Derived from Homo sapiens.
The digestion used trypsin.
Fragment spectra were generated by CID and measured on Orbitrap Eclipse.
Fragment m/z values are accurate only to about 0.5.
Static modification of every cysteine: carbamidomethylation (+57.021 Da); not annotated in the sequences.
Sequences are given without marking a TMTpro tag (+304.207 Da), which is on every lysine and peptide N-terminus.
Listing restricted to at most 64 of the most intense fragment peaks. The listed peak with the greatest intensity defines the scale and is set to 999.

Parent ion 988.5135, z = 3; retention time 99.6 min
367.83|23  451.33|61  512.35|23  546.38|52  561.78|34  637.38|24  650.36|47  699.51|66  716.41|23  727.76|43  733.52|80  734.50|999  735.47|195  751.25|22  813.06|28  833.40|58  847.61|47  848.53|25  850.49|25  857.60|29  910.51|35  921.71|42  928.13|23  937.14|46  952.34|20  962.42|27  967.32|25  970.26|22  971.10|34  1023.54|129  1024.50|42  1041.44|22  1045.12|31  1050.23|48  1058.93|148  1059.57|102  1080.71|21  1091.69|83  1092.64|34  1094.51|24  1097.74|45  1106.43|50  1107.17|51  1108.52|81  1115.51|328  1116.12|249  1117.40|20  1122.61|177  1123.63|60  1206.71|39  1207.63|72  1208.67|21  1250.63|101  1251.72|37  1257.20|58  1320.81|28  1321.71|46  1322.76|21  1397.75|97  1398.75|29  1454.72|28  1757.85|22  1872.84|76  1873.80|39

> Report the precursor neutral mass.
Mass (neutral) 2962.519 Da, computed as (m/z − 1.00728) × 3.

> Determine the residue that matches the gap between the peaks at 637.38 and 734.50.
Observed difference: 97.12. Matching residue: proline (P). Residue mass: 97.05.

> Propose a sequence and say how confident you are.
ANCPYIVQFGSTDDPFLPWK
Conf.: 99%

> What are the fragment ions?
mz,ion
734.50,y3
1115.51,b17^2+
735.47,y3 M+1
1122.61,b7
1058.93,b16^2+
1023.54,b6
1250.63,b8
1397.75,b9
1091.69,y6
1872.84,b14
451.33,y1
1123.63,b7 M+1
1257.20,b19^2+
546.38,y6^2+
847.61,y4
650.36,b3
1321.71,y8
937.14,b14^2+
921.71,y13^2+
1024.50,b6 M+1
1873.80,b14 M+1
1206.71,y7
1251.72,b8 M+1
910.51,b5
1092.64,y6 M+1
971.10,y14^2+
1398.75,b9 M+1
857.60,y12^2+
813.06,b12-H2O^2+
1454.72,b10
637.38,y2
928.13,b14-H2O^2+
716.41,y3-H2O
367.83,y3^2+
1757.85,b13
1322.76,y8 M+1